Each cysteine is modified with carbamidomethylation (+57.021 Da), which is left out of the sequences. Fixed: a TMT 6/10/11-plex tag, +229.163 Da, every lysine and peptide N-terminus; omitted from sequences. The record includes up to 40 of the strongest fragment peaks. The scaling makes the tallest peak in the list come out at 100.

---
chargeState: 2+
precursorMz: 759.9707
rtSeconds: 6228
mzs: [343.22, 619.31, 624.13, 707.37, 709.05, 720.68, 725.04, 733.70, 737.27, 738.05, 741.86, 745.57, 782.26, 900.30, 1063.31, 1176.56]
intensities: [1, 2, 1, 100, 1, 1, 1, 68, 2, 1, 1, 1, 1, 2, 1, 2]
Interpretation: ILYYIFTK - very likely, 90%
Error: +0.3 ppm; Intensity explained: 1%; Bonds covered: 1 of 7; Protein match: Leukocyte receptor cluster member 8 homolog (Leng8, Q8CBY3); Location: 668-675; Observed mass: 1517.927 Da; Order taken from the database: I1-Y4, I5-K8
Annotated peaks: 782.26: b4

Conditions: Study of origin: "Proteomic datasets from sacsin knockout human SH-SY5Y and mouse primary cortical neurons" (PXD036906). The material is from Mus musculus. Proteolysis was carried out with trypsin. These are CID spectra. MS2 resolution: low (0.5 m/z tolerance).